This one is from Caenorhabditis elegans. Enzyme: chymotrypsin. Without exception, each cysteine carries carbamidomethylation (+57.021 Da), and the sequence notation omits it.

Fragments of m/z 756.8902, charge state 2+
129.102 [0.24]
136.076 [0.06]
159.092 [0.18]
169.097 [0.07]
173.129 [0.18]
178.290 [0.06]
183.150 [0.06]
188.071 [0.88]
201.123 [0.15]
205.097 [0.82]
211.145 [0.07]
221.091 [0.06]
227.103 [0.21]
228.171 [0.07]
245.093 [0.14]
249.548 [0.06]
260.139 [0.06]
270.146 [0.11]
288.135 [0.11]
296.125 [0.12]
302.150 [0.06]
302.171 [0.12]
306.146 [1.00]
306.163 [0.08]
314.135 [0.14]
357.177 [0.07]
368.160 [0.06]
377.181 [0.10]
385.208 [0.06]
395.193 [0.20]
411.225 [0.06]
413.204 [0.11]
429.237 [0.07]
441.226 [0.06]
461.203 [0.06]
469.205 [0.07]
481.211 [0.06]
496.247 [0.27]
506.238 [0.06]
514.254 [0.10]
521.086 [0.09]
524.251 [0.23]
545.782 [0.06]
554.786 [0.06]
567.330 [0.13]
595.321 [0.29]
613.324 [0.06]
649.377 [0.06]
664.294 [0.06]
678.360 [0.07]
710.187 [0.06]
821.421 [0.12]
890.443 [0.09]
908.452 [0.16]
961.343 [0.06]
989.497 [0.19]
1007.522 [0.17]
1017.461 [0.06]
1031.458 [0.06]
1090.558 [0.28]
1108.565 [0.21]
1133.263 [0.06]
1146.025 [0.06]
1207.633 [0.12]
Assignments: [(205.097, "y1+"), (306.146, "y2+"), (228.171, "b2+"), (595.321, "b5+"), (821.421, "b7+"), (908.452, "b8+"), (1007.522, "b9+"), (1108.565, "b10+"), (554.786, "b10++"), (1207.633, "b11+"), (288.135, "y2-H2O+"), (211.145, "b2-NH3+"), (890.443, "b8-H2O+"), (1090.558, "b10-H2O+"), (545.782, "b10-H2O++"), (567.330, "a5+"), (173.129, "VT-CO internal"), (201.123, "VT internal"), (221.091, "GY internal"), (227.103, "PE internal"), (296.125, "PES-H2O internal"), (302.171, "TVT internal"), (314.135, "PES internal"), (368.160, "GYF internal"), (413.204, "PESV internal"), (461.203, "FPES internal"), (514.254, "PESVT internal"), (613.324, "PESVTV internal"), (136.076, "imm Y"), (159.092, "imm W")]
Sequence: VKGYFPESVTVTW
Conf.: 0.99
Modified residues: none | Formula: C73H105N15O20 | Calculated mass: 1511.7660 Da | Mass error: -0.1 ppm | Intensity explained: 58% | Backbone bonds with an ion: 8 of 12 | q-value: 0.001